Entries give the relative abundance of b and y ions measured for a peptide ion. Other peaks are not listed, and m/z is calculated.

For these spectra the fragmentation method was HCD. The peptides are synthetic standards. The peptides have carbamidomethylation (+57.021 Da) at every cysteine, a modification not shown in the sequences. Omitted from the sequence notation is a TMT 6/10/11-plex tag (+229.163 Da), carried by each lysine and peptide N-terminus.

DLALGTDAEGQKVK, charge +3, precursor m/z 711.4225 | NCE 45
345.197 = 999 "b1" | 376.276 = 270 "y1" | 416.805 = 20 "y3^2" | 458.281 = 360 "b2" |
475.344 = 110 "y2" | 509.345 = 40 "y5^2" | 529.318 = 410 "b3" | 609.385 = 30 "y7^2" |
642.402 = 110 "b4" | 699.424 = 50 "b5" | 745.933 = 10 "y10^2" | 800.472 = 10 "b6" |
832.602 = 10 "y3" | 915.498 = 90 "b7" | 986.536 = 20 "b8" | 1017.682 = 10 "y5" |
1115.578 = 20 "b9"

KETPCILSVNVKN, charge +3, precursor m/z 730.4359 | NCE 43
133.061 = 20 "y1" | 294.218 = 70 "b1^2" | 358.739 = 340 "b2^2" | 409.263 = 300 "b3^2" |
457.789 = 40 "b4^2" | 490.319 = 300 "y2" | 537.805 = 999 "b5^2" | 587.428 = 140 "b1" |
589.387 = 130 "y3" | 594.347 = 260 "b6^2" | 650.889 = 100 "b7^2" | 694.405 = 60 "b8^2" |
703.430 = 150 "y4" | 716.471 = 130 "b2" | 802.498 = 50 "y5" | 817.518 = 90 "b3" |
889.530 = 110 "y6" | 1002.615 = 60 "y7" | 1074.602 = 70 "b5" | 1187.686 = 20 "b6" |
1300.770 = 20 "b7"

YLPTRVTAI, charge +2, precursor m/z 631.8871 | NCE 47
132.102 = 100 "y1" | 203.139 = 70 "y2" | 393.234 = 859 "b1" | 430.763 = 90 "b5^2" |
506.318 = 999 "b2" | 530.821 = 10 "b7^2" | 559.356 = 40 "y5" | 566.340 = 10 "b8^2" |
603.370 = 20 "b3" | 660.404 = 50 "y6" | 704.418 = 110 "b4" | 757.457 = 190 "y7" |
860.519 = 10 "b5" | 870.541 = 60 "y8" | 1060.635 = 10 "b7"

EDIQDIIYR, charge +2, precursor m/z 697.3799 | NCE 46
175.119 = 569 "y1" | 338.182 = 140 "y2" | 359.213 = 190 "b1" | 451.266 = 80 "y3" |
474.240 = 999 "b2" | 564.350 = 360 "y4" | 587.324 = 270 "b3" | 679.377 = 40 "y5" |
715.382 = 160 "b4" | 807.436 = 20 "y6" | 830.409 = 869 "b5" | 920.520 = 100 "y7" |
943.493 = 30 "b6" | 1035.547 = 30 "y8"

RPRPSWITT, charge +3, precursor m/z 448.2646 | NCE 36
120.066 = 410 "y1" | 193.639 = 40 "b1^2" | 221.113 = 150 "y2" | 320.216 = 70 "b3^2" |
368.743 = 20 "b4^2" | 386.271 = 80 "b1" | 412.259 = 300 "b5^2" | 505.298 = 999 "b6^2" |
561.840 = 200 "b7^2" | 612.364 = 30 "b8^2" | 639.425 = 20 "b3" | 823.510 = 40 "b5" |
1009.589 = 40 "b6"